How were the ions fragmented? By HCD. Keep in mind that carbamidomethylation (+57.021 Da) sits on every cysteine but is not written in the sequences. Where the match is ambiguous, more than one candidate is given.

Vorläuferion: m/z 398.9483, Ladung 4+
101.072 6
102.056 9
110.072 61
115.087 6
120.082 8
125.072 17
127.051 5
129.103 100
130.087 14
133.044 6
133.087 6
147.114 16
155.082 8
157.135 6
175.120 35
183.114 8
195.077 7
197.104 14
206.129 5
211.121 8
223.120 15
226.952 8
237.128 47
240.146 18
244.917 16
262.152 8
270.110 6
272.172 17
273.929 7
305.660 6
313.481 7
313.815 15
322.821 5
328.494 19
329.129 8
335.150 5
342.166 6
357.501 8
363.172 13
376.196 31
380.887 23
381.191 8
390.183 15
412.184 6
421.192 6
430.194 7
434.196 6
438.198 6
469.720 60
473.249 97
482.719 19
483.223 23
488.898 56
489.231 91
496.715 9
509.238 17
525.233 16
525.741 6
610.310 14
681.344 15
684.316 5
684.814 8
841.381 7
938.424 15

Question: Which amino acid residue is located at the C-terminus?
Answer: Arginine, symbol R.

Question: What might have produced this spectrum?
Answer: KPGDKEPCAHPNSR
Probability correct: 99%

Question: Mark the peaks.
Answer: 102.056 -> immonium E; 110.072 -> immonium H; 133.044 -> immonium C(cam); 133.087 -> b3-H2O^2; 155.082 -> internal-PG; 175.120 -> y1; 237.128 -> y4^2; 262.152 -> y2; 270.110 -> internal-PGD; 305.660 -> y5^2; 313.481 -> y8^3; 328.494 -> b9^3; 329.129 -> internal-PCA; 376.196 -> y3; 412.184 -> y7-H2O^2; 421.192 -> y7^2; 430.194 -> internal-GDKE; 469.720 -> y8^2; 473.249 -> y4; 488.898 -> y13^3; 489.231 -> y13^3 isotope; 525.233 -> y9-H2O^2; 610.310 -> y5; 681.344 -> y6; 684.316 -> y12^2; 684.814 -> y12^2 isotope; 841.381 -> y7; 938.424 -> y8

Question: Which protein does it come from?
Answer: Phosphoenolpyruvate carboxykinase [GTP], mitochondrial (PCK2, Q16822), residues 410 to 423.